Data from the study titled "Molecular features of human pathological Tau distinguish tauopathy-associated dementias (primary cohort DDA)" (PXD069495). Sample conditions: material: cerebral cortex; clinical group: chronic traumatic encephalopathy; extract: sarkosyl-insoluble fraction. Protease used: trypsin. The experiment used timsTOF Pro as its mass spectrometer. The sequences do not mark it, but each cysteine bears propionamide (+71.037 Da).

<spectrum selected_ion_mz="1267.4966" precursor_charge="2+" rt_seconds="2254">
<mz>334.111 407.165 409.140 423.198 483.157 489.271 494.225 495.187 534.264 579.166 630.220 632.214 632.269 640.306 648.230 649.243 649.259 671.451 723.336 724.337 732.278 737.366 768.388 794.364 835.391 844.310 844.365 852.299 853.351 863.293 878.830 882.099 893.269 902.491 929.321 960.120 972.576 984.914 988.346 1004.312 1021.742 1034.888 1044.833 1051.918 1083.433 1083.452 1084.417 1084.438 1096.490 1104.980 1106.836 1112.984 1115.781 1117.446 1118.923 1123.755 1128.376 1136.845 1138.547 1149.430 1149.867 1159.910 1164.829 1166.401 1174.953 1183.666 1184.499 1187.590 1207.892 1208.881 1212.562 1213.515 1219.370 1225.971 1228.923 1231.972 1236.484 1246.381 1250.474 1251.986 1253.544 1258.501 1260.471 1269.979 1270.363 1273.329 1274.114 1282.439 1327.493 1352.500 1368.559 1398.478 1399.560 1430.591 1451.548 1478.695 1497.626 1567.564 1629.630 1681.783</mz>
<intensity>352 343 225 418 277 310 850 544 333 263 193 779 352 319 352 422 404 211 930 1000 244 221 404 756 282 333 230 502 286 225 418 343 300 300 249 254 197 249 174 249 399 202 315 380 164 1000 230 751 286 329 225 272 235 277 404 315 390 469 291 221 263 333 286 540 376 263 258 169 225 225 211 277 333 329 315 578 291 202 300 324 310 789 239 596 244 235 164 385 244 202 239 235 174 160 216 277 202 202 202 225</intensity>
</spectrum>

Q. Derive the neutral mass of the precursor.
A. Multiplying (m/z − 1.00728) by 2 gives a neutral mass of 2532.979 Da.

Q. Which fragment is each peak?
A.
423.198 → y3+
494.225 → y4+
723.336 → y6+
794.364 → y7+
1083.452 → y9+
1253.544 → y11+
1368.559 → y12+
1051.918 → y18++
1117.446 → y19++
1174.953 → y20++
648.230 → b6+
1166.401 → b10+
1451.548 → b13+
630.220 → b6-H2O+
893.269 → b8-NH3+
1258.501 → parent-H2O++

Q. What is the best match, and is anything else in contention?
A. NADMSEDM[+15.9949]QQDAVDCATQAM[+15.9949]EK, 90%; else NADM[+15.9949]SEDMQQDAVDCATQAM[+15.9949]EK, 10%

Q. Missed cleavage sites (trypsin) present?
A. The peptide contains none.